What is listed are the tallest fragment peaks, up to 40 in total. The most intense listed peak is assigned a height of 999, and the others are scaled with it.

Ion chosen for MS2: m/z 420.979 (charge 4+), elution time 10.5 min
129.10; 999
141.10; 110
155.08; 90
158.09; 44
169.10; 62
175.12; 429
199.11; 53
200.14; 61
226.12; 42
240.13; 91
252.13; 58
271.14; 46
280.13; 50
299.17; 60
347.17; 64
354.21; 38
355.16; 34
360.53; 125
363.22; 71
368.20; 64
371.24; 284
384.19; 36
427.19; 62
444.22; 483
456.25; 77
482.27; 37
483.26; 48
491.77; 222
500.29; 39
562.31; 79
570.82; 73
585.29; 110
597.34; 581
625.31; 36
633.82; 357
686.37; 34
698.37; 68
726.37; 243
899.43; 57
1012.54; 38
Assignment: KSAKPGGRPFGGPPGDR (90%)
Mods: none
Molecular formula: C73H117N25O21
Calculated mass: 1679.8856 Da
Matched intensity: 36%
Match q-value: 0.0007
Observed mass: 1679.887 Da
Residues whose order the peaks leave open: K1-K4, G6-R8, P9-G12, G15-D16
Identified fragments:
- 158.09: y1-NH3
- 175.12: y1
- 199.11: b2-NH3
- 252.13: internal GPP
- 347.17: y3
- 354.21: internal AKPG
- 368.20: internal PGGR
- 427.19: y4-NH3
- 444.22: y4
- 562.31: b12-NH3++
- 570.82: b12++
- 585.29: y12++
- 625.31: y13-NH3++
- 633.82: y13++
- 899.43: y9

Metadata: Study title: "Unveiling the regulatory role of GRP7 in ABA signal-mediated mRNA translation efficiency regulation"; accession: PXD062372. organism=Arabidopsis thaliana. Sample details: material: seedlings, 3 days old; strain: Col-0; genotype: pACTIN2::FLAG-eL18y transgenic; extract: anti-FLAG immunoprecipitate; method: in-gel digest, nanoLC-MS/MS Q Exactive. Proteins were proteolysed with trypsin. For these spectra the fragmentation method was HCD.